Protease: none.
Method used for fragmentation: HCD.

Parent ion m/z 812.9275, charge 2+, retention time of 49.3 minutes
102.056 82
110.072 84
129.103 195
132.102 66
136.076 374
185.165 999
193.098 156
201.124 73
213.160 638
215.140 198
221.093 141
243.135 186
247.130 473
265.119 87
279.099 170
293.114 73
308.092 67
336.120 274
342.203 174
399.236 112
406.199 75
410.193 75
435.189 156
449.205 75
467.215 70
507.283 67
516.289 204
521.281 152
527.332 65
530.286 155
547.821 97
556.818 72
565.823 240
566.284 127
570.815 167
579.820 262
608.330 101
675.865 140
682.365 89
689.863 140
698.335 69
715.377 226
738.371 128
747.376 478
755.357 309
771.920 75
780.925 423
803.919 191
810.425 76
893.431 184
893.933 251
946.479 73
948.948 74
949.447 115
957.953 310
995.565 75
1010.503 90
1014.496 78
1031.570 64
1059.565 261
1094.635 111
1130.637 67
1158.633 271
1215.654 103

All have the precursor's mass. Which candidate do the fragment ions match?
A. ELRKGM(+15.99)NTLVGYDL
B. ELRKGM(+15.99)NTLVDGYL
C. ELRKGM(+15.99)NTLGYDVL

A, ELRKGM(+15.99)NTLVGYDL.

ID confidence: firm
Marked peaks:
mz,ion
102.056,a1
132.102,y1
136.076,imm(Y)
215.140,a2
243.135,b2
247.130,y2
336.120,internal-GYD
399.236,b3
410.193,y3
435.189,internal-VGYD
449.205,y4-H2O
467.215,y4
521.281,b9-H2O 2+
527.332,b4
530.286,b9 2+
566.284,y5
570.815,b10-H2O 2+
579.820,b10 2+
608.330,b11 2+
689.863,b12 2+
738.371,b13-H2O 2+
747.376,b13 2+
780.925,p-CH4SO 2+
803.919,p-H2O 2+
946.479,b8
995.565,b9-CH4SO
1031.570,a9
1059.565,b9
1094.635,b10-CH4SO
1130.637,a10
1158.633,b10
1215.654,b11